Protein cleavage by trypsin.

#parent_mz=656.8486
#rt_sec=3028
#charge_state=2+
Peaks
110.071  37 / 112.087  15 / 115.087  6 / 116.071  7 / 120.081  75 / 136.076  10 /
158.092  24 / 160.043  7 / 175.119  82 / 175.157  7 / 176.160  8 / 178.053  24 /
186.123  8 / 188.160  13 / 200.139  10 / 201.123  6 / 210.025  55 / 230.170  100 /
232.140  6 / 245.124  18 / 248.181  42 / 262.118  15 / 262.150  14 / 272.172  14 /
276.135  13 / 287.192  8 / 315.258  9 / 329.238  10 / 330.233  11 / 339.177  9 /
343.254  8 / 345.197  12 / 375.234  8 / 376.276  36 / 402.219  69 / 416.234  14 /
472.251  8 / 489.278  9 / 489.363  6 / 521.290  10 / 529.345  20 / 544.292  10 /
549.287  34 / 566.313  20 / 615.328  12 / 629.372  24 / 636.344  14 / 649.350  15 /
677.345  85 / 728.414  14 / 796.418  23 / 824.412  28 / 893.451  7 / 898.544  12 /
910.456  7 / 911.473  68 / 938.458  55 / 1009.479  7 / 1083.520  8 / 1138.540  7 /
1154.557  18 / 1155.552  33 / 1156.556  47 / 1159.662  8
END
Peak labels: {"Imm-R-NH3": 112.09, "Imm-F": 120.08, "y(1)-NH3": 158.09, "y(1)": 175.12, "IS internal": 201.12, "intact tag": 230.17, "y(2)-NH3": 245.12, "FN internal": 262.12, "y(2)": 262.15, "FQ internal": 276.14, "b(1)": 287.19, "y(3)": 375.23, "b(2)": 402.22, "y(4)-NH3": 472.25, "y(4)": 489.28, "a(3)": 521.29, "b(3)": 549.29, "y(5)": 636.34, "a(4)": 649.35, "b(4)": 677.35, "a(5)": 796.42, "b(5)": 824.41, "a(6)": 910.46, "y(7)": 911.47, "b(6)": 938.46, "y(8)-NH3": 1009.48}
Assignment: [TMT6plex]-GDFQFNISR
Probability: 99%
PTMs: a TMT 6/10/11-plex tag on the N-terminus; Elemental formula: C56[13C]4H90N15[15N]O17; Explained intensity: 57%; Backbone bonds with an ion: 8 of 8; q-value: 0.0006; Taxon: Escherichia coli; Measured neutral mass: 1311.683 Da; Order not fixed by the main ion series: none